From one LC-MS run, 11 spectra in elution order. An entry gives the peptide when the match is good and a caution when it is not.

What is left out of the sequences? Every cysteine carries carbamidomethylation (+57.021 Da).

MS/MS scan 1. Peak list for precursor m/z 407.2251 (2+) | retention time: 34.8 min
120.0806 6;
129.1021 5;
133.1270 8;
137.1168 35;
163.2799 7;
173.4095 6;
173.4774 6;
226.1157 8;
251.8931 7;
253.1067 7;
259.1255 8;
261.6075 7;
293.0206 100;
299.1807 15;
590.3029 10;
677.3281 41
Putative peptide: K[Label:13C(6)15N(2)]SSGFSGK[Label:13C(6)15N(2)], good, 85%
Theoretical neutral mass: 812.4363 Da; Precursor neutral mass: 812.436 Da; Stretches of unproven order: S3-F5, S6-K8
Annotation: y7 at 677.3281 | y1-H2O at 137.1168 | y3 at 299.1807 | y6 at 590.3029 | imm(F) at 120.0806

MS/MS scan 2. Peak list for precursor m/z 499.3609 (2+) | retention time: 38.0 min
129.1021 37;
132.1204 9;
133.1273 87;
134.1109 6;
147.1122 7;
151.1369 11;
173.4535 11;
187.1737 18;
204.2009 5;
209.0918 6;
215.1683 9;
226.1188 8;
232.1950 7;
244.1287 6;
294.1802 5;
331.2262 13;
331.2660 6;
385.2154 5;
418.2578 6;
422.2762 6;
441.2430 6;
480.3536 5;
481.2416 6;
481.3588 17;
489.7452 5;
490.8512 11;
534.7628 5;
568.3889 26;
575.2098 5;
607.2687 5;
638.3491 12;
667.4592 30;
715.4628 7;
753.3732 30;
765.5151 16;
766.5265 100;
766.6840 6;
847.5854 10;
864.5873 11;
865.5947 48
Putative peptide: K[Label:2H(4)]VVVSPTK[Label:2H(4)]K[Label:2H(4)], firm, 99%
Theoretical neutral mass: 996.7085 Da; Precursor neutral mass: 996.707 Da; Stretches of unproven order: P6-T7
Annotation: y7 at 766.5265 | y1-H2O at 133.1273 | y8 at 865.5947 | y6 at 667.4592 | y5 at 568.3889 | y4 at 481.3588 | PTK[Label:2H(4)] internal at 331.2262 | y1 at 151.1369 | prec-NH3++ at 490.8512 | b8 at 847.5854 | b2-NH3 at 215.1683 | b7 at 715.4628 | b2 at 232.1950 | y1-NH3 at 134.1109 | b3 at 331.2660 | SPTK[Label:2H(4)] internal at 418.2578 | a2 at 204.2009

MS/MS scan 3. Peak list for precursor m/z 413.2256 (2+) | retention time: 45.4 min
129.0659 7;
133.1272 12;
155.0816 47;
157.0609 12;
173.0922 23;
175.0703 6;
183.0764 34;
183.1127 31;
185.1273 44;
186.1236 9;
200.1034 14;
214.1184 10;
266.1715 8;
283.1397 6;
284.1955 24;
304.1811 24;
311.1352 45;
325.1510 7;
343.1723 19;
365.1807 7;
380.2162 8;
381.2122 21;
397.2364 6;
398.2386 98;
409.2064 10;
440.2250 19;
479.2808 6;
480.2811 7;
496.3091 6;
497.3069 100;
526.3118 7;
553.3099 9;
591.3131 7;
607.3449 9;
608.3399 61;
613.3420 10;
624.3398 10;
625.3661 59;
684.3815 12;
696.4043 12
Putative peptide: EAQVNVR[Label:13C(6)15N(4)], firm, 99%
Theoretical neutral mass: 824.4380 Da; Precursor neutral mass: 824.437 Da; Stretches of unproven order: none
Annotation: y4 at 497.3069 | y3 at 398.2386 | y5-NH3 at 608.3399 | y5 at 625.3661 | b3-H2O at 311.1352 | y1 at 185.1273 | b2-H2O at 183.0764 | y2 at 284.1955 | a2 at 173.0922 | y3-NH3 at 381.2122 | AQ internal at 200.1034 | y6 at 696.4043 | VN internal at 214.1184 | VN-CO internal at 186.1236 | y4-NH3 at 480.2811

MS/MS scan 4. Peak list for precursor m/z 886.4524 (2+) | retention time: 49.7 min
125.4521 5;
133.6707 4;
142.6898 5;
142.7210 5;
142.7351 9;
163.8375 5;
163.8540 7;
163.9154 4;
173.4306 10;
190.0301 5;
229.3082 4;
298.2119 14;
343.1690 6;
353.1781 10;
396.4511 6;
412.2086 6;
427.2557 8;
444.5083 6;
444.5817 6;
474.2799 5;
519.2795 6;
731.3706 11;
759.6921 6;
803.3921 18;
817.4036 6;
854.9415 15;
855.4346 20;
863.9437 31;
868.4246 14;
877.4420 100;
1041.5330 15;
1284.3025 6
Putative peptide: R[Label:13C(6)15N(4)]GER[Label:13C(6)15N(4)]PDYK[Label:13C(6)15N(2)]GEEELR[Label:13C(6)15N(4)], tentative, 60%
Precursor neutral mass: 1770.890 Da
Annotation: prec-H2O++ at 877.4420 | y13++ at 803.3921 | y8 at 1041.5330 | y2 at 298.2119 | b6 at 731.3706 | b3 at 353.1781 | y3 at 427.2557

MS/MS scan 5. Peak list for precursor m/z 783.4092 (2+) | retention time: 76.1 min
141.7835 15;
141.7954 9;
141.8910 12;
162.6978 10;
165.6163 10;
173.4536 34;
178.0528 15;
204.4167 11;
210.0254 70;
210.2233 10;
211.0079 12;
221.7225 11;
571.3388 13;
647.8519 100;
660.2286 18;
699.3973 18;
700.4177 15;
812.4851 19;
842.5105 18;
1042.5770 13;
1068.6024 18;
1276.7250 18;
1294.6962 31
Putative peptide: DGVPEGAQLQGPVHR[Label:13C(6)], good, 90%
Theoretical neutral mass: 1564.8053 Da; Precursor neutral mass: 1564.804 Da; Stretches of unproven order: D1-V3, P4-E5, G6-Q8, G11-R15
Annotation: y12++ at 647.8519 | y12 at 1294.6962 | y7 at 812.4851 | y10 at 1068.6024 | y6 at 699.3973 | y5 at 571.3388

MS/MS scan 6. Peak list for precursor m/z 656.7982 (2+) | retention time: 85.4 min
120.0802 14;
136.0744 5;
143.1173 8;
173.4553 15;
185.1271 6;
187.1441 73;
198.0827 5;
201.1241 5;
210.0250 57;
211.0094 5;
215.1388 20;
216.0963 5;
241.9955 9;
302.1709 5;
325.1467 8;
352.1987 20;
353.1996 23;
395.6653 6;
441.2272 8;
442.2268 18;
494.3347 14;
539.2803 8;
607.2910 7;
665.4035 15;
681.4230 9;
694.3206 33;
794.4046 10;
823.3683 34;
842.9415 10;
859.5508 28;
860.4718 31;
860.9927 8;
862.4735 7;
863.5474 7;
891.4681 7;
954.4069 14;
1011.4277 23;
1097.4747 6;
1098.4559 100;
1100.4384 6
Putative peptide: TLSGMESYCVR[Label:13C(6)15N(4)], firm, 99%
Theoretical neutral mass: 1311.5827 Da; Precursor neutral mass: 1311.582 Da; Stretches of unproven order: T1-L2, Y8-V10
Annotation: y9 at 1098.4559 | a2 at 187.1441 | y6 at 823.3683 | y5 at 694.3206 | y8 at 1011.4277 | b2 at 215.1388 | y7 at 954.4069 | y4 at 607.2910 | y1 at 185.1271 | imm(Y) at 136.0744 | b3 at 302.1709 | LS internal at 201.1241

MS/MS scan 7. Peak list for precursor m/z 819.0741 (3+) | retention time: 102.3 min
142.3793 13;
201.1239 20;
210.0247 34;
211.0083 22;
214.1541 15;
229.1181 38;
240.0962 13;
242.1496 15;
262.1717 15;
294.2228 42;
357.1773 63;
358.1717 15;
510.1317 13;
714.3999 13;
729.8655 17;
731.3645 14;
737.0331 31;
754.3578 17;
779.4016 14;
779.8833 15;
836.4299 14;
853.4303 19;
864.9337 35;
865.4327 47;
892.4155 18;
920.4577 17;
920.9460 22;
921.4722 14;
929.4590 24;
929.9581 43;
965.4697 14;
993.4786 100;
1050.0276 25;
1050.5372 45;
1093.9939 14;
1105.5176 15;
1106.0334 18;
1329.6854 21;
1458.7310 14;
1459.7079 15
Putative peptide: VEQLGAEGNVEESQK[Label:2H(4)]VMDEVEK[Label:2H(4)], firm, 99%
Theoretical neutral mass: 2454.2036 Da; Precursor neutral mass: 2454.200 Da; Stretches of unproven order: V1-E2, G5-A6, E12-K15, M17-K22
Annotation: y18++ at 993.4786 | b3 at 357.1773 | y15++ iso1 at 865.4327 | y19++ iso1 at 1050.5372 | y16++ iso1 at 929.9581 | b2 at 229.1181 | y15++ at 864.9337 | y19++ at 1050.0276 | y16++ at 929.4590 | y16-NH3++ at 920.9460 | y11 at 1329.6854 | a2 at 201.1239 | y7 at 853.4303 | y6 at 754.3578 | y12++ at 729.8655 | y16-H2O++ at 920.4577 | QL-CO internal at 214.1541 | y2-H2O at 262.1717 | QL internal at 242.1496 | y14++ at 836.4299 | y13++ at 779.4016 | y12 at 1458.7310 | b18-H2O++ at 965.4697

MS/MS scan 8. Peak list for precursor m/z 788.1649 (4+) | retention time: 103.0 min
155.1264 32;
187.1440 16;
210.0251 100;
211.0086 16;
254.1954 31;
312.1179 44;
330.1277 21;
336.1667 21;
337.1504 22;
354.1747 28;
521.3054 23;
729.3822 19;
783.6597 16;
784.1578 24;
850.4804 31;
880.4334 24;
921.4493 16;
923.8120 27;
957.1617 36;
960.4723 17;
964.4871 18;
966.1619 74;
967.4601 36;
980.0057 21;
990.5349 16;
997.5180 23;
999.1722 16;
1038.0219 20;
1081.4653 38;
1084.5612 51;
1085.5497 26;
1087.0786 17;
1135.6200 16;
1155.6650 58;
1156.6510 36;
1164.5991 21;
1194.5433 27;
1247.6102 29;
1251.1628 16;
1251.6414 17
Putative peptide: SR[Label:13C(6)15N(4)]GPIQSSGPTIQDYLNR[Label:13C(6)15N(4)]PR[Label:13C(6)15N(4)]PTWEEVK[Label:13C(6)15N(2)], tentative, 55%
Precursor neutral mass: 3148.630 Da
Annotation: b25+++ at 966.1619 | y1 at 155.1264 | y2 at 254.1954 | b5 at 521.3054 | y15++ at 980.0057 | b10-NH3 at 960.4723 | y17++ at 1087.0786 | y18++ at 1135.6200 | prec-H2O++++ at 783.6597 | y21++ at 1251.1628 | b26+++ at 999.1722

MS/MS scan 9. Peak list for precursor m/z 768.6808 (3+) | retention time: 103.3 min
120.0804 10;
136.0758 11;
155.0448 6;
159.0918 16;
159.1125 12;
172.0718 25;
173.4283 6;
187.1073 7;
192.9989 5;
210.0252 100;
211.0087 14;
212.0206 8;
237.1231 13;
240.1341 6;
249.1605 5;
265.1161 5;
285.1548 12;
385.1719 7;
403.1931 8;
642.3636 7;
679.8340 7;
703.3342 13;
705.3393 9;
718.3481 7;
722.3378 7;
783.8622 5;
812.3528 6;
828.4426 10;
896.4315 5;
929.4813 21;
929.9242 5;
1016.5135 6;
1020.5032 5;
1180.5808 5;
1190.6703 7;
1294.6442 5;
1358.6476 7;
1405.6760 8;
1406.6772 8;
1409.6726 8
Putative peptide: GNLYSFGCPEYGQLGHNSDGK[Label:2H(4)], good, 85%
Theoretical neutral mass: 2303.0215 Da; Precursor neutral mass: 2303.021 Da; Stretches of unproven order: G1-N2, Y4-C8, P9-Y11, G12-L14, G15-K21
Annotation: b2 at 172.0718 | y13++ at 703.3342 | b3 at 285.1548 | imm(Y) at 136.0758 | imm(F) at 120.0804 | y13 iso1 at 1406.6772 | y13 at 1405.6760 | y7 at 718.3481 | y10 at 1016.5135 | b2-NH3 at 155.0448

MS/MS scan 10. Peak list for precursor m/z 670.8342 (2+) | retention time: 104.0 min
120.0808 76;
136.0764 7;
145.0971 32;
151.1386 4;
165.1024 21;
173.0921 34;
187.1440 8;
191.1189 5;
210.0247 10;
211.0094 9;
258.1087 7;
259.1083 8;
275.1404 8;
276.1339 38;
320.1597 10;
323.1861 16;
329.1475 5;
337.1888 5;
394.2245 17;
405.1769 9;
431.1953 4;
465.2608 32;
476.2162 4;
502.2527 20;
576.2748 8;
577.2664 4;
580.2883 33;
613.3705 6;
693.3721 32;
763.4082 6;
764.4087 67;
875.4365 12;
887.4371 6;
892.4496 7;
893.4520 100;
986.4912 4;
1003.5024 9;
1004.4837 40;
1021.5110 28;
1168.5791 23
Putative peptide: TAFQEALDAAGDK[Label:2H(4)], firm, 99%
Theoretical neutral mass: 1339.6558 Da; Precursor neutral mass: 1339.654 Da; Stretches of unproven order: T1-A2, G11-D12
Annotation: y9 at 893.4520 | imm(F) at 120.0808 | y8 at 764.4087 | y10-NH3 at 1004.4837 | FQ internal at 276.1339 | b2 at 173.0921 | y6 at 580.2883 | y5 at 465.2608 | a2 at 145.0971 | y7 at 693.3721 | y10 at 1021.5110 | y11 at 1168.5791 | y10-H2O++ at 502.2527 | y4 at 394.2245 | y3 at 323.1861 | y9-H2O at 875.4365 | b3 at 320.1597 | FQE internal at 405.1769 | y10-H2O at 1003.5024 | y11-NH3++ at 576.2748 | QE internal at 258.1087 | QEA internal at 329.1475 | y1 at 151.1386 | b5 at 577.2664 | AFQE internal at 476.2162 | b4-NH3 at 431.1953

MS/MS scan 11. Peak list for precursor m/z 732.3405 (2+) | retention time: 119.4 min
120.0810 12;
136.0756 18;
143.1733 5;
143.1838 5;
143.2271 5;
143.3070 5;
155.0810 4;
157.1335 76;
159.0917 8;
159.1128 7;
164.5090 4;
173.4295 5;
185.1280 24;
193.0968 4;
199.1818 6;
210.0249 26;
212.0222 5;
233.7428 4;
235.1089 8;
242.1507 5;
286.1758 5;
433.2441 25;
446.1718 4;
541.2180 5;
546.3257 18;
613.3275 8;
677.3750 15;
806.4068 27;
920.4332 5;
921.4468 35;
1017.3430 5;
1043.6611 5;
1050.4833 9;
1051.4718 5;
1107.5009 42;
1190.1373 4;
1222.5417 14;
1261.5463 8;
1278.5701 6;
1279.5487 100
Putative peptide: AIGDGEDEMLFTR[Label:13C(6)15N(4)], firm, 99%
Theoretical neutral mass: 1462.6638 Da; Precursor neutral mass: 1462.666 Da; Stretches of unproven order: A1-I2
Annotation: b12 at 1279.5487 | a2 at 157.1335 | y9 at 1107.5009 | y7 at 921.4468 | y6 at 806.4068 | y3 at 433.2441 | b2 at 185.1280 | y4 at 546.3257 | y5 at 677.3750 | y10 at 1222.5417 | imm(F) at 120.0810 | y8 at 1050.4833 | b12-H2O at 1261.5463 | b3 at 242.1507 | y2 at 286.1758

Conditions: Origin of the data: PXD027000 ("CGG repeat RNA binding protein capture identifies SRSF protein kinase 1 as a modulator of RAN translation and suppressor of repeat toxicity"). Origin (species): Homo sapiens. The study captures proteins bound to CGG repeat RNA inside cells to find regulators of repeat-associated non-AUG (RAN) translation in FXTAS. HEK293T cells were SILAC-labelled, with light cells expressing a PP7-tagged AUG-nLuc control RNA, medium cells a CGG100 repeat RNA and heavy cells a GGGGCC70 repeat RNA. Tagged RNAs were pulled down via FLAG-tagged PP7 coat protein under basal conditions or after thapsigargin-induced stress, in two independent experiments. Triplex SILAC HEK293T, PP7-tagged RNA baits captured with PCP-3xFLAG on M2 FLAG beads; on-bead DTT reduction and trypsin digestion; 50 cm PepMap C18 nano-LC, 180 min gradient; Orbitrap Fusion. Sample conditions: strain: HEK293T; material: cells; extract: FLAG pull-down of PP7-tagged RNA. Proteins were digested with trypsin. The peptide ions were fragmented by HCD; the mass spectrometer was Orbitrap Fusion.